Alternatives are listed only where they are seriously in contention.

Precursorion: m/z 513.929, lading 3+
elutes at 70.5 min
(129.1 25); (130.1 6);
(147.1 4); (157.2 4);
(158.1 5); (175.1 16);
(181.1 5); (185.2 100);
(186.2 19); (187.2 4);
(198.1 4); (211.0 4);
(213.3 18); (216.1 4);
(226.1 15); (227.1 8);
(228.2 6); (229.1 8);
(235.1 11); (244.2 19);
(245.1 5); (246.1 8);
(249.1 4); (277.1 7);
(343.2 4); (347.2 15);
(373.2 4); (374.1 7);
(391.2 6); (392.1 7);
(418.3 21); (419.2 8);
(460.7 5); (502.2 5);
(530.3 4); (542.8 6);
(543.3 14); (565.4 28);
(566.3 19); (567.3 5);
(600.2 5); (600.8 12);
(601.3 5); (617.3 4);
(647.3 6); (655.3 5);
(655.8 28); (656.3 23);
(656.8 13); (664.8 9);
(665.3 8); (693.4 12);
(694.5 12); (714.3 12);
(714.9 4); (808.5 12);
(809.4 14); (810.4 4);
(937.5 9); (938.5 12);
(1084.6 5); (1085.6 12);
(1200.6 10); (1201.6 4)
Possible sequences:
* LVQDFEDKFATAR | 0.99
Modified residues: none
Formula: C69H106N18O22
Matched intensity: 45%
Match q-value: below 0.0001
From protein: Large ribosomal subunit protein uL4c (AB1Y20_008001, A0AB34IV52)
Protein positions: 156-168
Observed mass: 1538.765 Da
Order not fixed by the main ion series: L1-V2
Peak annotations:
(129.1 25) ?; (130.1 6) ?;
(147.1 4) ?; (157.2 4) y1-18;
(158.1 5) y1-17; (175.1 16) y1;
(181.1 5) ?; (185.2 100) a2;
(186.2 19) ?; (187.2 4) ?;
(198.1 4) ?; (211.0 4) ?;
(213.3 18) b2; (216.1 4) ?;
(226.1 15) ?; (227.1 8) ?;
(228.2 6) ?; (229.1 8) y2-17 or b4(2+);
(235.1 11) ?; (244.2 19) ?;
(245.1 5) ?; (246.1 8) y2;
(249.1 4) ?; (277.1 7) ?;
(343.2 4) ?; (347.2 15) y3;
(373.2 4) ?; (374.1 7) ?;
(391.2 6) ?; (392.1 7) ?;
(418.3 21) y4; (419.2 8) ?;
(460.7 5) ?; (502.2 5) ?;
(530.3 4) ?; (542.8 6) y9(2+);
(543.3 14) ?; (565.4 28) y5;
(566.3 19) ?; (567.3 5) ?;
(600.2 5) y10(2+); (600.8 12) ?;
(601.3 5) ?; (617.3 4) ?;
(647.3 6) ?; (655.3 5) ?;
(655.8 28) y11-17(2+) or y11-18(2+); (656.3 23) ?;
(656.8 13) ?; (664.8 9) y11(2+);
(665.3 8) ?; (693.4 12) y6;
(694.5 12) ?; (714.3 12) b6-18 or y12(2+);
(714.9 4) ?; (808.5 12) y7;
(809.4 14) ?; (810.4 4) ?;
(937.5 9) y8; (938.5 12) ?;
(1084.6 5) y9; (1085.6 12) ?;
(1200.6 10) ?; (1201.6 4) ?

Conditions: The sample was sourced from Prymnesium parvum. For digestion, trypsin was used. Instrument: Orbitrap Fusion (fragmentation by HCD). Fragment tolerance: 0.5 m/z.